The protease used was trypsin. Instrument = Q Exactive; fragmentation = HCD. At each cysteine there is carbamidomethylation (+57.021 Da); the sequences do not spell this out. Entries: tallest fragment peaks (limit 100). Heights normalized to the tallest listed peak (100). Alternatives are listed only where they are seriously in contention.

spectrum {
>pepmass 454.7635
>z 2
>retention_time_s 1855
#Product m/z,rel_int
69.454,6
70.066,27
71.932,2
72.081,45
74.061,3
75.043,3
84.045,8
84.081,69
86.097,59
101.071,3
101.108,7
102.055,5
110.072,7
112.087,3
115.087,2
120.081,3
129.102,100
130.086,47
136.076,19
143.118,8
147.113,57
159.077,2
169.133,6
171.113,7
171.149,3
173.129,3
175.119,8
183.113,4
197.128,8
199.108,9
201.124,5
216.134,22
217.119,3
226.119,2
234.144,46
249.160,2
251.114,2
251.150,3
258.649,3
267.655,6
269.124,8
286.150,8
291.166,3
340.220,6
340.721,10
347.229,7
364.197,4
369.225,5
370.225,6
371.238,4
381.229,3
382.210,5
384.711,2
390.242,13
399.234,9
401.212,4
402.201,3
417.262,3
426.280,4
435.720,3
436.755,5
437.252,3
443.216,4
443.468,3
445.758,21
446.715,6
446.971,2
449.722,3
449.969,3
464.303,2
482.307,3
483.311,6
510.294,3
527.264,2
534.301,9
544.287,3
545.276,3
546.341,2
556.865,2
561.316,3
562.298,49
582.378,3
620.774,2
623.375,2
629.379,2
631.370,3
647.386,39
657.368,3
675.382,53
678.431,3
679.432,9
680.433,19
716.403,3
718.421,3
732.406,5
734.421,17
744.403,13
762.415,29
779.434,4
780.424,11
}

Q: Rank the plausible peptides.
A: ERLYLSK
Confidence in the match: almost certain

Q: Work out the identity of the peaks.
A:
m/z 84.045: E-H2O immonium
m/z 84.081: K-NH3 immonium
m/z 86.097: L/I immonium
m/z 101.108: K immonium
m/z 102.055: a1
m/z 112.087: R-NH3 immonium
m/z 129.102: y1-H2O
m/z 130.086: y1-NH3
m/z 136.076: Y immonium
m/z 147.113: y1
m/z 173.129: internal LS-CO
m/z 183.113: internal LS-H2O
m/z 201.124: internal LS
m/z 216.134: y2-H2O
m/z 217.119: y2-NH3
m/z 234.144: y2
m/z 269.124: b2-NH3
m/z 286.150: b2
m/z 347.229: y3
m/z 371.238: a3
m/z 382.210: b3-NH3
m/z 390.242: y6(2+)
m/z 399.234: b3
m/z 445.758: prec-H2O(2+)
m/z 510.294: y4
m/z 534.301: a4
m/z 544.287: b4-H2O
m/z 545.276: b4-NH3
m/z 546.341: internal RLYL
m/z 562.298: b4
m/z 623.375: y5
m/z 647.386: a5
m/z 657.368: b5-H2O
m/z 675.382: b5
m/z 734.421: a6
m/z 744.403: b6-H2O
m/z 762.415: b6

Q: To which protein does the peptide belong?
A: Decorin (DCN, P07585), residues 132 to 138.

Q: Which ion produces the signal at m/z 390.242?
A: m/z 390.242 corresponds to y6(2+), i.e. the last 6 residues (RLYLSK), charge 2+.

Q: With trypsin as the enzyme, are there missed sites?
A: Yes; the enzyme missed 1, after R2.